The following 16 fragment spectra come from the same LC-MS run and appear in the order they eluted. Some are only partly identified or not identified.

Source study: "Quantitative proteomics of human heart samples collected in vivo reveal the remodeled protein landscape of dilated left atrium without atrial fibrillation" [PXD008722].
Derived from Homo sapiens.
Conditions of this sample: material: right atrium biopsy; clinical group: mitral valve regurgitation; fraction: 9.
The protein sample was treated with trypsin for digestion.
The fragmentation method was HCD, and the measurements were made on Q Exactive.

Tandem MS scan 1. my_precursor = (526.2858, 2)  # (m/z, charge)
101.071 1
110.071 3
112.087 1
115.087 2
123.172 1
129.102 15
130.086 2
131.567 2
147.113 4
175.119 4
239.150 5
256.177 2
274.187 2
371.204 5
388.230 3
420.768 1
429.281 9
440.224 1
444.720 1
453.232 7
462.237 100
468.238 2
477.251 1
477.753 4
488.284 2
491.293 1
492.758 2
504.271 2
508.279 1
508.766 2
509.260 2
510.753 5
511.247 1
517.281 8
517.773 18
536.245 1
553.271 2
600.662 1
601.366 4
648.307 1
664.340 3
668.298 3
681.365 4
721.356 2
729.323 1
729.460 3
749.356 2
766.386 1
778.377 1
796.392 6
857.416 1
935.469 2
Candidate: VRDW(kyn)STRK
Conf.: 90%
Fragment matches:
ion	m/z
y1 +K	147.113
y4 +STR	491.293
y5 +W(kyn)	681.365
y6 +D	796.392
b2 +VR	256.177
b3 +D	371.204
b5 +W(kyn)S	648.307
b6 +T	749.356
b7^2 +R	453.232
y1-18	129.102
y1-17	130.086
y5-17	664.340
y6-18	778.377
y7-17	935.469
y7-17^2	468.238
b2-17	239.150
b7-17^2	444.720
a6	721.356
p-18^2	517.281
p-17^2	517.773
imm(R-17)	112.087

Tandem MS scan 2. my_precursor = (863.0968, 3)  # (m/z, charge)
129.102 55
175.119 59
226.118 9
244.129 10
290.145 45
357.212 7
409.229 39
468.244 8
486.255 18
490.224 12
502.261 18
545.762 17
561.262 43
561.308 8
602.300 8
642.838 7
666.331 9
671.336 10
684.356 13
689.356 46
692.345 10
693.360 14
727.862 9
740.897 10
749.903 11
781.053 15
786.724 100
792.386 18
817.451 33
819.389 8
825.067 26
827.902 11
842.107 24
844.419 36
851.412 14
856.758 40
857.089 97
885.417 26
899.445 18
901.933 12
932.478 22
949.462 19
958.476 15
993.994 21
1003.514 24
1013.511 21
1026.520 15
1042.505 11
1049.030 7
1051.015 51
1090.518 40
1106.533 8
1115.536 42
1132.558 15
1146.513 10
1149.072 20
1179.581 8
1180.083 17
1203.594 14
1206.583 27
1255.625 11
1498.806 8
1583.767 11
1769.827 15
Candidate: none found

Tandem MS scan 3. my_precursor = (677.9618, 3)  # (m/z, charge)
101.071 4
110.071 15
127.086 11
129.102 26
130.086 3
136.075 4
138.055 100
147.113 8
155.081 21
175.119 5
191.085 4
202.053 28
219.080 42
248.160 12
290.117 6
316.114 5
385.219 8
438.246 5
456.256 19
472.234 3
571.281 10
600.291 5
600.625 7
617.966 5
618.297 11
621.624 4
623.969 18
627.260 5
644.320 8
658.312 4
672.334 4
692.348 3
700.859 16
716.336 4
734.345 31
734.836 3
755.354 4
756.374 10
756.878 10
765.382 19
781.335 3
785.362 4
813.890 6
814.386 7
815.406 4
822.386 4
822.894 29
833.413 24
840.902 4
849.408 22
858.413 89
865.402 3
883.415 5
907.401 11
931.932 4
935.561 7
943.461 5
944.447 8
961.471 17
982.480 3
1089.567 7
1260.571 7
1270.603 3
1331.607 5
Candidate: AM(ox)ADELS(ph)EKQVYDAHTK
Conf.: 98%
Fragment matches:
ion	m/z
y1 +K	147.113
y2 +T	248.160
y3 +H	385.219
y4 +A	456.256
y5 +D	571.281
y6 +Y	734.345
y7 +V	833.413
y8 +Q	961.471
y9 +K	1089.567
y15^2	907.401
b2 +AM(ox)	219.080
b3 +A	290.117
y1-18	129.102
y1-17	130.086
y4-18	438.246
y6-18	716.336
y7-18	815.406
y8-18	943.461
y8-17	944.447
y8-18^2	472.234
y11-98^2	644.320
y12-98^2	700.859
y13-98^2	765.382
y14-98^2	822.894
y15-98^2	858.413
y16-98^2	931.932
b2-64	155.081
a2	191.085
int(ADE)	316.114
imm(Q)	101.071
imm(H)	110.071
imm(Y)	136.075

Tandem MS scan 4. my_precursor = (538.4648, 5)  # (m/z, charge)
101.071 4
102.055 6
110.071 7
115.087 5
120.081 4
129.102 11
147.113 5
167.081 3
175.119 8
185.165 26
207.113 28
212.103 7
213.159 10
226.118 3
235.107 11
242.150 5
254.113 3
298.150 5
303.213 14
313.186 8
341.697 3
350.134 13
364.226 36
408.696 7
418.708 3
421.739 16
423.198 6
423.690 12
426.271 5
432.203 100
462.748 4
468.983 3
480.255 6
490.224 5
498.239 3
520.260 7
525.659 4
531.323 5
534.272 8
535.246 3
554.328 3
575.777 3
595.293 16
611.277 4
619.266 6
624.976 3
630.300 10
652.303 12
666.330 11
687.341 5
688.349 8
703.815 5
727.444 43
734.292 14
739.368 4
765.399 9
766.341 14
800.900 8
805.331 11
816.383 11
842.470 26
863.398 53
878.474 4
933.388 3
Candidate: KRGESEEPSSPQSLC(cam)HLVAPGHER as its M+1 isotope
Conf.: 90%
Fragment matches:
ion	m/z
y1 +R	175.119
y4 +GHE	498.239
y5 +P	595.293
y5^2	298.150
y6 +A	666.330
y7 +V	765.399
y8 +L	878.474
y12^2	688.349
y14^2 +PQ	800.900
y14^3	534.272
b6	687.341
b7 +E	816.383
b7^2	408.696
b10-18^2	535.246
imm(Q)	101.071
imm(E)	102.055
imm(H)	110.071

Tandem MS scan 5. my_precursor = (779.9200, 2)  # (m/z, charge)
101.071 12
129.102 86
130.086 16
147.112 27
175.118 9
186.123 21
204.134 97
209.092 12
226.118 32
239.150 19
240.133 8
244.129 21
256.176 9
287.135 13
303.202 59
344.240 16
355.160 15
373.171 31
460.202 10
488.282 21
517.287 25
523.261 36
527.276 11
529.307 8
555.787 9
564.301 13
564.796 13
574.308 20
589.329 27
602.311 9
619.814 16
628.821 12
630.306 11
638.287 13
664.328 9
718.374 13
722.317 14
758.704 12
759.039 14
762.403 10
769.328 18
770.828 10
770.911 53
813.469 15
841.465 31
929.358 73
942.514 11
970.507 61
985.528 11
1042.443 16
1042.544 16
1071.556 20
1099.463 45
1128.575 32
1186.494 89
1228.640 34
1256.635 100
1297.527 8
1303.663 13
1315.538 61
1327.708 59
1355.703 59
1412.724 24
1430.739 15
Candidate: VRAW(kyn)GPGLETGQVGK
Conf.: 85%
Fragment matches:
ion	m/z
y1 +K	147.112
y2 +G	204.134
y3 +V	303.202
y5 +GQ	488.282
y6 +T	589.329
y7 +E	718.374
y10 +PGL	985.528
y11 +G	1042.544
y13 +AW(kyn)	1303.663
b2 +VR	256.176
b4 +AW(kyn)	517.287
b5 +G	574.308
b8 +PGL	841.465
b9 +E	970.507
b10 +T	1071.556
b11 +G	1128.575
b11^2	564.796
b12 +Q	1256.635
b12^2	628.821
b13 +V	1355.703
b14 +G	1412.724
y1-18	129.102
y1-17	130.086
y2-18	186.123
b2-17	239.150
b10-18^2	527.276
b11-18^2	555.787
b12-18^2	619.814
a8	813.469
a9	942.514
a12	1228.640
a13	1327.708
p-18^2	770.911
int(TGQ)	287.135
imm(Q)	101.071

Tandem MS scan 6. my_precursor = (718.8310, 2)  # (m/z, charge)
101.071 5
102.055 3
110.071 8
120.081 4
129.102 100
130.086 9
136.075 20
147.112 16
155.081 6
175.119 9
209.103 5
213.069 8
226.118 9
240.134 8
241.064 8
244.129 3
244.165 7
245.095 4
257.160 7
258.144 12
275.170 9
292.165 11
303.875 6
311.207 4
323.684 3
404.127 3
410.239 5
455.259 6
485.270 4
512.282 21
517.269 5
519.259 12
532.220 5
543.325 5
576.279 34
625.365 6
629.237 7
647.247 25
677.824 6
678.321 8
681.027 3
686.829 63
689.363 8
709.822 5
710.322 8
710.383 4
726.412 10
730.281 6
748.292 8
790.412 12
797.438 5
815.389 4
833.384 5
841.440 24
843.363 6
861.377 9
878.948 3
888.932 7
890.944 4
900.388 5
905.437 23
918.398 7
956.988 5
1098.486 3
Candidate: C(pyrocam)PYKDTLGPM(ox)QK
Conf.: 65%
Next best: C(pyrocam)PYKDTLGP(ox)MQK (5%)
The peaks do not settle the modification site.
Fragment matches, assuming the first:
ion	m/z
y1 +K	147.112
y2 +Q	275.170
y4 +PM(ox)	519.259
y5 +G	576.279
y6 +L	689.363
y7 +T	790.412
y8 +D	905.437
y9^2 +K	517.269
b2 +C(pyrocam)P	241.064
b3 +Y	404.127
b4 +K	532.220
b5 +D	647.247
b6 +T	748.292
b7 +L	861.377
b8 +G	918.398
y1-18	129.102
y1-17	130.086
y2-18	257.160
y2-17	258.144
y4-64	455.259
y5-64	512.282
y6-64	625.365
y7-64	726.412
y8-64	841.440
y9-64^2	485.270
b5-18	629.237
b6-18	730.281
b7-18	843.363
b8-18	900.388
b10-64	1098.486
a2	213.069
a7	833.384
p-64^2	686.829
p-18^2	709.822
p-17^2	710.322
int(GP)	155.081
int(KD)	244.129
int(PM(ox))	245.095
int(YK)	292.165
imm(Q)	101.071
imm(Y)	136.075

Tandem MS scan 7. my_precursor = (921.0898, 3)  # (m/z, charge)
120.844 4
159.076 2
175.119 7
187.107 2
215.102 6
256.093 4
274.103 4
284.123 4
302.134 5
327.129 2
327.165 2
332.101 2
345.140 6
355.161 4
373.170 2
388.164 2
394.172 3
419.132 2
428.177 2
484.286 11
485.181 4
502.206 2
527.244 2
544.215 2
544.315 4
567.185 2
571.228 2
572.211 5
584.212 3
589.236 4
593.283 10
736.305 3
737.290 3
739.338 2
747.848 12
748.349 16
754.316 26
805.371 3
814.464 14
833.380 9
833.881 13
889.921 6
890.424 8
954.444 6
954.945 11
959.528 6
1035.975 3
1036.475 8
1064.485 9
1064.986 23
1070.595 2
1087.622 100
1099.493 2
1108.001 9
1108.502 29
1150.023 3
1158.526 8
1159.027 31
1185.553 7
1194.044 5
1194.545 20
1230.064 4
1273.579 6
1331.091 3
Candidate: VDSAATSGYEIGNPPDYRGQSC(cam)MKR as its M+2 isotope
Conf.: 99%
Fragment matches:
ion	m/z
y1 +R	175.119
y9	1185.553
y9^2	593.283
y12^2 +PPD	747.848
y14^2 +GN	833.380
y15^2 +I	889.921
y16^2 +E	954.444
y17^2 +Y	1035.975
y18^2 +G	1064.485
y19^2 +S	1108.001
y20^2 +T	1158.526
y21^2 +A	1194.044
b2 +VD	215.102
b3 +S	302.134
b4 +A	373.170
y12-17^2	739.338
y19-17^2	1099.493
b3-18	284.123
b4-18	355.161
b6-18	527.244
a2	187.107
int(DSA-18)	256.093
int(DSA)	274.103
int(DSAA)	345.140
y12^2+i	748.349
y14^2+i	833.881
y15^2+i	890.424
y16^2+i	954.945
y17^2+i	1036.475
y18^2+i	1064.986
y19^2+i	1108.502
y20^2+i	1159.027
y21^2+i	1194.545

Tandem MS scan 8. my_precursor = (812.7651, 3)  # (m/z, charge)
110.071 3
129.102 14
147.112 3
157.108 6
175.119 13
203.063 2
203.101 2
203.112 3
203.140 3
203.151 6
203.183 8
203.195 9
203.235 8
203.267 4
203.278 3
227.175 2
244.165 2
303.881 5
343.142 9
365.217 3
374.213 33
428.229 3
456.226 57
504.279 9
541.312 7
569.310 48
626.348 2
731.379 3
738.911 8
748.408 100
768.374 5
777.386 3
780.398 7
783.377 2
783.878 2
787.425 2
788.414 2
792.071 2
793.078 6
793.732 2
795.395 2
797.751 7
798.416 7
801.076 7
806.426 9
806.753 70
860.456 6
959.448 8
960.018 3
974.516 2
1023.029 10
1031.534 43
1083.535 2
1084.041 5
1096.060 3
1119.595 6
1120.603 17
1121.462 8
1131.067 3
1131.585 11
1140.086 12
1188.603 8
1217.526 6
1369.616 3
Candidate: RILISLATGHREEGGENLDQAR as its M+1 isotope
Conf.: 90%
Fragment matches:
ion	m/z
y1 +R	175.119
y3 +QA	374.213
y9	959.448
y11 +EE	1217.526
y20^2	1083.535
y21^2 +I	1140.086
b13^2	738.911
b16^2 +GGE	860.456
b19^2 +NLD	1031.534
b21^2 +QA	1131.067
y1-18	157.108
y21-17^2	1131.585
b15-17^2	787.425
b19-17^2	1023.029
p-18^3	806.426
p-17^3	806.753
imm(H)	110.071
y20^2+i	1084.041

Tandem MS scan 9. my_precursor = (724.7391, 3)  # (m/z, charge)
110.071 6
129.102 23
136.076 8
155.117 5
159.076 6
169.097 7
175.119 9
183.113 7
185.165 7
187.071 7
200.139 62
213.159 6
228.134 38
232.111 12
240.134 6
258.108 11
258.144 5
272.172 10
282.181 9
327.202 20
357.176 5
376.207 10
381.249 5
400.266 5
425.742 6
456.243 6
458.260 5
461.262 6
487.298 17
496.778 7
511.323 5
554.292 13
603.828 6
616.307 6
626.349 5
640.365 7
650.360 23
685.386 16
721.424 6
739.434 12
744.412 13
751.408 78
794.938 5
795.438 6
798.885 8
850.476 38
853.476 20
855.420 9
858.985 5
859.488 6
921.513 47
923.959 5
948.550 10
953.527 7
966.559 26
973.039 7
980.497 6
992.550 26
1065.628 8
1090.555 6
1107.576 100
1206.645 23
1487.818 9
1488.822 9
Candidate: NLVEKTPALVN(deam)AAVTYSKPR
Conf.: 99%
Fragment matches:
ion	m/z
y1 +R	175.119
y2 +P	272.172
y3 +K	400.266
y4 +S	487.298
y5 +Y	650.360
y6 +T	751.408
y6^2	376.207
y7 +V	850.476
y7^2	425.742
y8 +A	921.513
y8^2	461.262
y9 +A	992.550
y9^2	496.778
y10 +N(deam)	1107.576
y10^2	554.292
y11 +V	1206.645
y11^2	603.828
y14 +PAL	1487.818
y14^2	744.412
y15^2 +T	794.938
y16^2 +K	858.985
y18^2 +VE	973.039
b2 +NL	228.134
b3 +V	327.202
b4 +E	456.243
b6 +KT	685.386
b8 +PA	853.476
b9 +L	966.559
b10 +V	1065.628
b12^2 +N(deam)A	626.349
y10-17	1090.555
b9-18	948.550
a2	200.139
int(N(deam)A-28)	159.076
int(PA)	169.097
int(LV-28)	185.165
int(N(deam)A)	187.071
int(LV)	213.159
int(EK-18)	240.134
int(N(deam)AA)	258.108
int(EK)	258.144
int(PAL)	282.181
int(VN(deam)AA)	357.176
int(PALV)	381.249
int(VEKT)	458.260
imm(Y)	136.076
y15^2+i	795.438
y16^2+i	859.488
y14+i	1488.822

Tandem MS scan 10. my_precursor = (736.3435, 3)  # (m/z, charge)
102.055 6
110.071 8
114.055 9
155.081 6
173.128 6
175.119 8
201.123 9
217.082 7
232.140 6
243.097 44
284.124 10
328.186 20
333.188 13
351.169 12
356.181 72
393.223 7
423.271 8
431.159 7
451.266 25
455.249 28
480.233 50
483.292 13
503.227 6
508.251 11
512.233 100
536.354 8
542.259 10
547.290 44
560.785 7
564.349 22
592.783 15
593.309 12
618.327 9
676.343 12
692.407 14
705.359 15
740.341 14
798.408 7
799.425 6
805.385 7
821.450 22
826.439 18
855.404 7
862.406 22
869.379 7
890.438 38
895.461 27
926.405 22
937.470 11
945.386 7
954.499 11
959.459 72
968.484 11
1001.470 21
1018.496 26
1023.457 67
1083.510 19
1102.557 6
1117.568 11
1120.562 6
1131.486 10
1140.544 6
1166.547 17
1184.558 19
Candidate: ISIHIQEM(ox)DTPGEMLM(diox)TGR
Conf.: 50%
Next best: ISIHIQEM(ox)DTPGEM(diox)LMTGR (40%)
The peaks do not settle the modification site.
Fragment matches, assuming the first:
ion	m/z
y1 +R	175.119
y2 +G	232.140
y3 +T	333.188
y6 +MLM(diox)	740.341
y7 +E	869.379
y8 +G	926.405
y9 +P	1023.457
y9^2	512.233
b2 +IS	201.123
b4 +IH	451.266
b5 +I	564.349
b6 +Q	692.407
b7 +E	821.450
b8 +M(ox)	968.484
b9 +D	1083.510
b9^2	542.259
b10 +T	1184.558
b10^2	592.783
y9-18^2	503.227
b10-64	1120.562
b10-18	1166.547
a2	173.128
a4	423.271
a5	536.354
int(PGE)	284.124
int(HIQE)	508.251
imm(E)	102.055
imm(H)	110.071

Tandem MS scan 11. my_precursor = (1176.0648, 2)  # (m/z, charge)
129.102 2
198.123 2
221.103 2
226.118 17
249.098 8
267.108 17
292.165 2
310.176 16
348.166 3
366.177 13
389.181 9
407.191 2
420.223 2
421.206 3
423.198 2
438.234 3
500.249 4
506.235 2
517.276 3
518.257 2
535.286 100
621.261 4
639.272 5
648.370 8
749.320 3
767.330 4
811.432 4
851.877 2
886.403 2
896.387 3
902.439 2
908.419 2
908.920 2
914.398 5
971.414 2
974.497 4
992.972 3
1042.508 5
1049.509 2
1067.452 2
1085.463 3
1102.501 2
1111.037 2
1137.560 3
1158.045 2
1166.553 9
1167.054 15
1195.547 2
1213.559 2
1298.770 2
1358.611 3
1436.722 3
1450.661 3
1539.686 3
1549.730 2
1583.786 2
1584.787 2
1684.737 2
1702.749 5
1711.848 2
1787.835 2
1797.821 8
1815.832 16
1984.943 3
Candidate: EHVGTDQFGNKYYYIPQYK as its M+1 isotope
Conf.: 99%
Fragment matches:
ion	m/z
y2 +YK	310.176
y3 +Q	438.234
y4 +P	535.286
y5 +I	648.370
y6 +Y	811.432
y7 +Y	974.497
y8 +Y	1137.560
y11 +GNK	1436.722
y12 +F	1583.786
y13 +Q	1711.848
y16 +GTD	1984.943
y16^2	992.972
y17^2 +V	1042.508
y18^2 +H	1111.037
b2 +EH	267.108
b3 +V	366.177
b4 +G	423.198
b6 +TD	639.272
b7 +Q	767.330
b8 +F	914.398
b9 +G	971.414
b10 +N	1085.463
b11 +K	1213.559
b13 +YY	1539.686
b14 +Y	1702.749
b14^2	851.877
b15 +I	1815.832
b15^2	908.419
b18^2 +PQY	1102.501
y1-18	129.102
y2-18	292.165
y3-18	420.223
y3-17	421.206
y4-18	517.276
y4-17	518.257
b2-18	249.098
b3-18	348.166
b5-18	506.235
b6-18	621.261
b7-18	749.320
b8-18	896.387
b10-18	1067.452
b11-18	1195.547
b12-18	1358.611
b14-18	1684.737
b15-18	1797.821
a8	886.403
a15	1787.835
p-18^2	1166.553
p-17^2	1167.054
int(PQ-28)	198.123
int(PQ)	226.118
int(PQY)	389.181
b15^2+i	908.920
y12+i	1584.787

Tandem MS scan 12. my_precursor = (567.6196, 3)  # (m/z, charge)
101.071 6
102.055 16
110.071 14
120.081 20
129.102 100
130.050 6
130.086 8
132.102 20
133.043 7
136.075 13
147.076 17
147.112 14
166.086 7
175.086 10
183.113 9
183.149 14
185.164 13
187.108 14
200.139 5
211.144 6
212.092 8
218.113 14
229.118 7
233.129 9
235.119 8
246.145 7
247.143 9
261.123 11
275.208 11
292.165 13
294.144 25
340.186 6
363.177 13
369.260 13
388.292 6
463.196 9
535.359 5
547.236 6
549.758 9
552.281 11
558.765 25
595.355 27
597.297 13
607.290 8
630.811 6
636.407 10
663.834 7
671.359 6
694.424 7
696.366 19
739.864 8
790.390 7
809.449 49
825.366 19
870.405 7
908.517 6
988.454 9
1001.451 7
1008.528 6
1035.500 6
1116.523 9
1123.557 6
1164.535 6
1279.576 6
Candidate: KYPYW(ox)PHQPIENL
Conf.: 65%
Next best: KYPYWP(ox)HQPIENL (5%)
The peaks do not settle the modification site.
Fragment matches, assuming the first:
ion	m/z
y1 +L	132.102
y2 +N	246.145
b2 +KY	292.165
b4 +PY	552.281
b8	1116.523
b8^2	558.765
b9^2 +P	607.290
b10^2 +I	663.834
y2-17	229.118
b8-18^2	549.758
int(PIE)	340.186
int(PHQ)	363.177
int(PYW(ox))	463.196
int(PYW(ox)PHQ)	825.366
imm(Q)	101.071
imm(E)	102.055
imm(H)	110.071
imm(Y)	136.075

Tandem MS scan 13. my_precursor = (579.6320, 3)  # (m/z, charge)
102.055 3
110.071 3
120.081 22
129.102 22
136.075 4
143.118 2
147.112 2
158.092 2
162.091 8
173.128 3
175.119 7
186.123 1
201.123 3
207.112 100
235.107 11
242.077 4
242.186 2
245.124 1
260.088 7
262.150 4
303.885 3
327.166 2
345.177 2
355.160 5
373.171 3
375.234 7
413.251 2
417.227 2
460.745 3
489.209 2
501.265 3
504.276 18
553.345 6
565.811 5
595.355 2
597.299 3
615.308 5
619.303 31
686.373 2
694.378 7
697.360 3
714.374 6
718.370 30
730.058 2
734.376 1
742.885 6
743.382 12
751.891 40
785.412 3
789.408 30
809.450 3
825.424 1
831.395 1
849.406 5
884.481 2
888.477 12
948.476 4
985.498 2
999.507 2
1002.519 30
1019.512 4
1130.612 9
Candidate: SFN(deam)GSLKNVAVDELSR
Conf.: 99%
Fragment matches:
ion	m/z
y1 +R	175.119
y2 +S	262.150
y3 +L	375.234
y4 +E	504.276
y5 +D	619.303
y6 +V	718.370
y7 +A	789.408
y8 +V	888.477
y9 +N	1002.519
y10 +K	1130.612
y10^2	565.811
y13^2 +GSL	694.378
y14^2 +N(deam)	751.891
y15^2 +F	825.424
b2 +SF	235.107
b8	849.406
b9 +V	948.476
b10 +A	1019.512
y1-17	158.092
y2-17	245.124
y9-17	985.498
y14-18^2	742.885
y14-17^2	743.382
b8-18	831.395
a2	207.112
int(SL-28)	173.128
int(SL)	201.123
int(N(deam)GS-18)	242.077
int(LK)	242.186
int(N(deam)GS)	260.088
int(N(deam)GSL)	373.171
int(KNVA)	413.251
imm(E)	102.055
imm(F)	120.081

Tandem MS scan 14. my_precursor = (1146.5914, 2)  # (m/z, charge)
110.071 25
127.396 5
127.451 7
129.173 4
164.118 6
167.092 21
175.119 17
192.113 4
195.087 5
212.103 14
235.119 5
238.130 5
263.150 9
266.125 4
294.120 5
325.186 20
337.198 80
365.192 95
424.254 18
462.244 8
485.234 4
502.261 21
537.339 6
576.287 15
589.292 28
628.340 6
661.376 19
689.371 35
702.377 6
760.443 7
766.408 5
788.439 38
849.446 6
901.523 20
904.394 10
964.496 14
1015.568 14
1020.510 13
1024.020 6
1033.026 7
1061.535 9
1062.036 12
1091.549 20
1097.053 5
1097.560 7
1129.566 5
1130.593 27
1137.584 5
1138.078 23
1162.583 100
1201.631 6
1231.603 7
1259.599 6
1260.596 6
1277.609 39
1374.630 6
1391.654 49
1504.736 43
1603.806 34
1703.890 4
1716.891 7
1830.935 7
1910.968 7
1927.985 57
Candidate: VAGHPNIVINN(deam)AAGNFISPTER
Conf.: 99%
Fragment matches:
ion	m/z
y1 +R	175.119
y4 +PTE	502.261
y5 +S	589.292
y6 +I	702.377
y7 +F	849.446
y9 +GN	1020.510
y10 +A	1091.549
y11 +A	1162.583
y12 +N(deam)	1277.609
y13 +N	1391.654
y14 +I	1504.736
y15 +V	1603.806
y16 +I	1716.891
y17 +N	1830.935
y18 +P	1927.985
y18^2	964.496
y19^2 +H	1033.026
y20^2 +G	1061.535
y21^2 +A	1097.053
b4	365.192
b5 +P	462.244
b6 +N	576.287
b7 +I	689.371
b8 +V	788.439
b9 +I	901.523
b10 +N	1015.568
b11 +N(deam)	1130.593
b12 +A	1201.631
b17	1703.890
y4-17	485.234
y12-18	1259.599
y13-17	1374.630
y18-17	1910.968
y19-18^2	1024.020
a4	337.198
a7	661.376
a8	760.443
p-18^2	1137.584
p-17^2	1138.078
int(GH-28)	167.092
int(GH)	195.087
int(PN)	212.103
int(HP)	235.119
int(AGH)	266.125
int(PNI)	325.186
int(PNIV)	424.254
int(PNIVI)	537.339
imm(H)	110.071
y20^2+i	1062.036
y21^2+i	1097.560
y12-18+i	1260.596

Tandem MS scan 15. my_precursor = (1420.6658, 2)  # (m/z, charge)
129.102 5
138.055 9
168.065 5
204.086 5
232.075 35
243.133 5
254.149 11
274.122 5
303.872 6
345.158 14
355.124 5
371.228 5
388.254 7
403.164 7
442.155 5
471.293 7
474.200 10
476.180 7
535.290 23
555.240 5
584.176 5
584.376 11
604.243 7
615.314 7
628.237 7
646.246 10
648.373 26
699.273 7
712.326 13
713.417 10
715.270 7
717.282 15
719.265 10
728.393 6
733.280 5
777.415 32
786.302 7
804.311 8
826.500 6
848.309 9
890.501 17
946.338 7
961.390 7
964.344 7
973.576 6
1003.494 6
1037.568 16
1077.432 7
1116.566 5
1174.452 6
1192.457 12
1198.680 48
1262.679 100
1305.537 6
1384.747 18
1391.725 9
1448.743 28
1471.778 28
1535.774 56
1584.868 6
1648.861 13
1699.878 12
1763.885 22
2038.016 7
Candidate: AC(cam)IEN(deam)GASC(cam)IDISGEPQFLELM(ox)QLK
Conf.: 95%
Fragment matches:
ion	m/z
y3 +QLK	388.254
y4 +M(ox)	535.290
y5 +L	648.373
y6 +E	777.415
y7 +L	890.501
y8 +F	1037.568
y10 +PQ	1262.679
y11 +E	1391.725
y12 +G	1448.743
y13 +S	1535.774
y14 +I	1648.861
y15 +D	1763.885
b2 +AC(cam)	232.075
b3 +I	345.158
b4 +E	474.200
b6 +N(deam)G	646.246
b7 +A	717.282
b8 +S	804.311
b9 +C(cam)	964.344
b10 +I	1077.432
b11 +D	1192.457
b12 +I	1305.537
y1-18	129.102
y3-17	371.228
y4-64	471.293
y5-64	584.376
y6-64	713.417
y7-64	826.500
y8-64	973.576
y10-64	1198.680
y12-64	1384.747
y13-64	1471.778
y14-64	1584.868
y15-64	1699.878
b6-18	628.237
b7-18	699.273
b8-18	786.302
b9-18	946.338
b11-18	1174.452
int(IE)	243.133
int(C(cam)I)	274.122
int(C(cam)IE)	403.164
int(SC(cam)ID)	476.180
int(PQFLE)	615.314
int(PQFLEL)	728.393

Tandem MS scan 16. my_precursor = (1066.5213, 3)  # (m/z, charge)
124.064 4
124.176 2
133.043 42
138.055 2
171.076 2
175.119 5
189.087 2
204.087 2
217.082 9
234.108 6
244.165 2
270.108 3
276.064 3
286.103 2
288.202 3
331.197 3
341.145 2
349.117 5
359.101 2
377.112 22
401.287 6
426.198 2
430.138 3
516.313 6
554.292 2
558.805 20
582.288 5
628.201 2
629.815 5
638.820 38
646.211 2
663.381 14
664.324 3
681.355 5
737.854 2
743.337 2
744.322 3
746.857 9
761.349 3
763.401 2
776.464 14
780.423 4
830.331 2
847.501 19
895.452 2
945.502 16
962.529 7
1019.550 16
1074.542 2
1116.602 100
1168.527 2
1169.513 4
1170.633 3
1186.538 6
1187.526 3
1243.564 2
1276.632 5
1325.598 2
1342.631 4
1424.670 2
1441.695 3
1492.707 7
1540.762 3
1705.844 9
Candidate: TLLIDRDLTEFSELEYSEM(ox)GSSFSVSPK as its M+1 isotope
Conf.: 45%
Fragment matches:
ion	m/z
y2 +PK	244.165
y3 +S	331.197
y9	895.452
b10	1170.633
b25-18^2	1424.670